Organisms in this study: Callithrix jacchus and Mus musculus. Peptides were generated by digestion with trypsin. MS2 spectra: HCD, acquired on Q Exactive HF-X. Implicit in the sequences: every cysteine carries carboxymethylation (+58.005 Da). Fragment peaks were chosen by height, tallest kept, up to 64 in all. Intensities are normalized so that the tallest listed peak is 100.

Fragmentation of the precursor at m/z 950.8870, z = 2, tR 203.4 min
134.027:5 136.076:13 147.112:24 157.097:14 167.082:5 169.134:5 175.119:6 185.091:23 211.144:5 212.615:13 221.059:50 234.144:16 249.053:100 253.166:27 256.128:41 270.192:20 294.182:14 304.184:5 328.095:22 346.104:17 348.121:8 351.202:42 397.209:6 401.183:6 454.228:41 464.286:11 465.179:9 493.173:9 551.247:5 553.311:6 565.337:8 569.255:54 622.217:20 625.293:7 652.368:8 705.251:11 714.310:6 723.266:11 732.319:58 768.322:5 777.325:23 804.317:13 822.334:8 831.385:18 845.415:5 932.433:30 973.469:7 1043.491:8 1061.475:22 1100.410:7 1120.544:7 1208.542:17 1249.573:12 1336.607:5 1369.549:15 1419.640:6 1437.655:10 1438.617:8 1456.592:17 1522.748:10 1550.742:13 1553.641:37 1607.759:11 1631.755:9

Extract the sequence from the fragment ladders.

Given a precursor m/z of 950.8870 and a charge of 2+, the neutral mass equals 1899.759 Da.

y-ion series, C-terminus onward, starting at 19.018 (water plus a proton):
y1 147.112: +128.094 = K
y2 234.144: +87.032 = S
y3 397.209: +163.065 = Y
y4 454.228: +57.019 = G
y5 569.255: +115.027 = D
y6 732.319: +163.064 = Y
y7 831.385: +99.066 = V
y8 932.433: +101.048 = T
y9 1061.475: +129.042 = E
y10 1208.542: +147.067 = F
y11 1369.549: +161.007 = C(+58.01)
y12 1456.592: +87.043 = S
y13 1553.641: +97.049 = P
Step from the last y ion to MH+: 347.13 = an unassigned stretch

b-ion series, N-terminus onward, starting at 1.007 (a proton):
b2 249.053: +248.046 = possibly C(+58.01) + S (order not shown)
b3 348.121: +99.068 = V

Sequence with mass gaps: [gap 248.046]VPSCFETVYDGYSK.

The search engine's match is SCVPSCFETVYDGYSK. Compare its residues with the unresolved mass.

SC[+58.0055] weighs 248.047, for the gap of 248.046.
The peptide's calculated mass is 1899.754 Da.

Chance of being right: 99%
Explained peaks: 136.076 Y immonium, 147.112 y1, 157.097 int PS-CO, 167.082 int PS-H2O, 185.091 int PS, 221.059 a2, 234.144 y2, 249.053 b2, 328.095 int PSC-H2O, 346.104 int PSC, 348.121 b3, 397.209 y3, 454.228 y4, 493.173 int PSCF, 551.247 y5-H2O, 569.255 y5, 622.217 int PSCFE, 714.310 y6-H2O, 723.266 int PSCFET, 732.319 y6, 768.322 y13-H2O^2, 777.325 y13^2, 831.385 y7, 932.433 y8, 1061.475 y9, 1208.542 y10, 1369.549 y11, 1456.592 y12, 1553.641 y13
Looks chimeric with: IRPGEYEQFESTIGFK/2 at m/z 950.98, with 270.192 b2, 294.182 y2, 351.202 y3, 464.286 y4, 553.311 b5, 652.368 y6, 845.415 b7, 973.469 b8, 1120.544 b9, 1249.573 b10, 1336.607 b11, 1437.655 b12, 1550.742 b13, 1607.759 b14, 1631.755 y14